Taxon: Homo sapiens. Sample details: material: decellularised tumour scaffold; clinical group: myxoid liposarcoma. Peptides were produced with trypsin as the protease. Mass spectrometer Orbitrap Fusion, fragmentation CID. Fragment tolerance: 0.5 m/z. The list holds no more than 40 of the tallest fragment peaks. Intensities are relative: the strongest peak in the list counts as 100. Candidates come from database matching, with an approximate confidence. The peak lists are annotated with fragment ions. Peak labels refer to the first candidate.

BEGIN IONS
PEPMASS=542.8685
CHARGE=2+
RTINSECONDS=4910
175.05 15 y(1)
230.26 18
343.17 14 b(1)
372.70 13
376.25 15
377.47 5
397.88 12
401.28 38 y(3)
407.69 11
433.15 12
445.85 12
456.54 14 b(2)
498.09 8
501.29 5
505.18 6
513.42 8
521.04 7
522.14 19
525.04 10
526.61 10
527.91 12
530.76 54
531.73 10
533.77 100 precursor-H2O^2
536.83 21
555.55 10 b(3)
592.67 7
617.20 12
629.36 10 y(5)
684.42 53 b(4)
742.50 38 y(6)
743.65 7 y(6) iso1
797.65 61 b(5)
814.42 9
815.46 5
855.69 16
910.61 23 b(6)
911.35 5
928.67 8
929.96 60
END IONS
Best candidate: [TMT6plex]-LLVELIR
ID confidence: tentative
Also possible: [TMT6plex]-ILVELLR [tentative]
Leucine and isoleucine cannot be told apart here.
Observed mass: 1083.722 Da